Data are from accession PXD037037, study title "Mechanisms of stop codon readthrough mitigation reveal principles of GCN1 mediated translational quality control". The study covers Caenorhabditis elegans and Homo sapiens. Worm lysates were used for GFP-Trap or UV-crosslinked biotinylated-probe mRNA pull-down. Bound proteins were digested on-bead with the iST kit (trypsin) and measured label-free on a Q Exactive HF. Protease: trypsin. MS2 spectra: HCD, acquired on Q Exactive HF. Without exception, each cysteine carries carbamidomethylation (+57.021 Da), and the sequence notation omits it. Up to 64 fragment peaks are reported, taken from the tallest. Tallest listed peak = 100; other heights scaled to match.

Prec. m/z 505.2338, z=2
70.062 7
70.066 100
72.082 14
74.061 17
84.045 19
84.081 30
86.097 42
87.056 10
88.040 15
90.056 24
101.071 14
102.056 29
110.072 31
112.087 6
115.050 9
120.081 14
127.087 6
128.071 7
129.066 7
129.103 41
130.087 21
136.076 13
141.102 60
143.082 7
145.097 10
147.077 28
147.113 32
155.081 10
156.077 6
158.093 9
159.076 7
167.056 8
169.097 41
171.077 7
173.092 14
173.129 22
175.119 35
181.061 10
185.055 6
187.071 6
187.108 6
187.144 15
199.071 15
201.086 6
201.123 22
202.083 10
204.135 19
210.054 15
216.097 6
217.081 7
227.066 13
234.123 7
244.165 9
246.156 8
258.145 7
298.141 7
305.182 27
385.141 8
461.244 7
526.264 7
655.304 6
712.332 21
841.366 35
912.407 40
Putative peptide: PAEGESYTR (0.99)
Modified residues: none
Chemical formula: C42H64N12O17
Explained intensity: 40%
Bond coverage: 6 of 8
Source protein: PAT complex subunit CCDC47 (ccdc-47, Q23382)
Residues: 311-319
Taxon: Caenorhabditis elegans
Observed mass: 1008.453 Da
Stretches of unproven order: S6-T8
Marked peaks:
  70.07 Imm-P
  74.06 Imm-T
  84.05 Imm-E-H2O
  102.06 Imm-E
  112.09 Imm-R-NH3
  136.08 Imm-Y
  141.10 a2
  158.09 y1-NH3
  169.10 b2
  175.12 y1
  298.14 b3
  526.26 y4
  655.30 y5
  712.33 y6
  841.37 y7
  912.41 y8